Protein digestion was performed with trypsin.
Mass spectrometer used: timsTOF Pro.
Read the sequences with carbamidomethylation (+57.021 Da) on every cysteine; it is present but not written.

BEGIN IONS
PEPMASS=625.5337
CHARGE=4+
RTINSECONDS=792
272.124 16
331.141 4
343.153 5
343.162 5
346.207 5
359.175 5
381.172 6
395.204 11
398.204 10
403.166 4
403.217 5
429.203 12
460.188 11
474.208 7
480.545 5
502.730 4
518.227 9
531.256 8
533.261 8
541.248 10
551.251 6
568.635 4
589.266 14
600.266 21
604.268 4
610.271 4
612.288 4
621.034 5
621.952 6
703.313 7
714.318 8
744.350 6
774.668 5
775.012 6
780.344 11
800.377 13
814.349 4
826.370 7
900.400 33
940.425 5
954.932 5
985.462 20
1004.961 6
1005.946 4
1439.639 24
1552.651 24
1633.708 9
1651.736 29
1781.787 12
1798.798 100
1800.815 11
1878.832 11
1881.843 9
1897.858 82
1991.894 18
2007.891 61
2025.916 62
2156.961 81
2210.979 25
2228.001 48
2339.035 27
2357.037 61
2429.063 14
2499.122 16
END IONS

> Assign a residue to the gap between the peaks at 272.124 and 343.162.
The step is 71.038; alanine (A) has residue mass 71.037 and matches it.

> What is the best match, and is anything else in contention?
AAEAMQVFVNHNSDQGPNGHGYR
Posterior probability: 0.99

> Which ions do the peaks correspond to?
1798.798 is y16 | 1897.858 is y17 | 2156.961 is y19 | 2025.916 is y18 | 2357.037 is y21 | 2007.891 is y18-18 | 2228.001 is y20 | 1651.736 is y15 | 2339.035 is y21-18 | 2210.979 is y20-17 | 1552.651 is y14 | 600.266 is y16(3+) | 985.462 is y9 | 2499.122 is precursor | 272.124 is b3 | 800.377 is y7 | 429.203 is y8(2+) | 1781.787 is y16-17 | 395.204 is y3 | 460.188 is int. EAMQ | 1633.708 is y15-18 | 518.227 is y14(3+) | 826.370 is y15(2+) | 474.208 is b5 | 1004.961 is y18-17(2+) | 551.251 is y15(3+) | 940.425 is y17-18(2+) | 621.034 is precursor-18(4+) | 343.162 is b4 | 359.175 is int. MQV | 403.166 is int. AEAM | 331.141 is int. AMQ

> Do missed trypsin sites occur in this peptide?
It has none.